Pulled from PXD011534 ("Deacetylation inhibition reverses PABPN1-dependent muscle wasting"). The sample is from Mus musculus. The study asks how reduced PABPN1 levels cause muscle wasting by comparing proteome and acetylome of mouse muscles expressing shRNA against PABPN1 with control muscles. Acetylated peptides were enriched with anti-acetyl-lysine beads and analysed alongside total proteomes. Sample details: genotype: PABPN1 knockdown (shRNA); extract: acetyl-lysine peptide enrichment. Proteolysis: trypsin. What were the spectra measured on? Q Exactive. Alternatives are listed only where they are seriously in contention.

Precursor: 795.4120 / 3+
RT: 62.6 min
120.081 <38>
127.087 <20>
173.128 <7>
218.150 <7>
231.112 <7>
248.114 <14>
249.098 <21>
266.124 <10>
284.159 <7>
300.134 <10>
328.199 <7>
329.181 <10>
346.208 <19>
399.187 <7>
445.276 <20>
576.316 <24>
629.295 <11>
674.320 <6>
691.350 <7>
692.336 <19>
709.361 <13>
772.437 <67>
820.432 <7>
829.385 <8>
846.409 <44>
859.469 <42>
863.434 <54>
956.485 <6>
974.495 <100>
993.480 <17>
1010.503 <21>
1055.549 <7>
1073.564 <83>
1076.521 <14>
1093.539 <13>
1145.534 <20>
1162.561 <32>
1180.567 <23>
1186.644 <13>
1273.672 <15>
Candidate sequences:
  QHPDTLK[+43.0058]FTSIVDSPVMVQAK | 0.90
Mods: carbamylation on K7 | Mass error: -2.7 ppm | Intensity explained: 82% | Bonds covered: 14 of 20 | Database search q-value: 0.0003 | Source protein: Nebulin (Neb, A0A571BF58) | Position in protein: 1225-1245 | Organism: Mus musculus | Residues the ladder does not order: Q1-H2, P3-L6, P15-V16, A20-K21
Peaks accounted for: 218.150 is y2; 346.208 is y3; 445.276 is y4; 576.316 is y5; 772.437 is y7; 859.469 is y8; 974.495 is y9; 1073.564 is y10; 1186.644 is y11; 1273.672 is y12; 266.124 is b2; 692.336 is b6; 863.434 is b7; 1010.503 is b8; 328.199 is y3-H2O; 329.181 is y3-NH3; 956.485 is y9-H2O; 1055.549 is y10-H2O; 248.114 is b2-H2O; 249.098 is b2-NH3; 674.320 is b6-H2O; 846.409 is b7-NH3; 993.480 is b8-NH3; 1093.539 is b9-H2O; 1180.567 is b10-H2O; 284.159 is int. SPV; 399.187 is int. VDSP; 120.081 is imm. F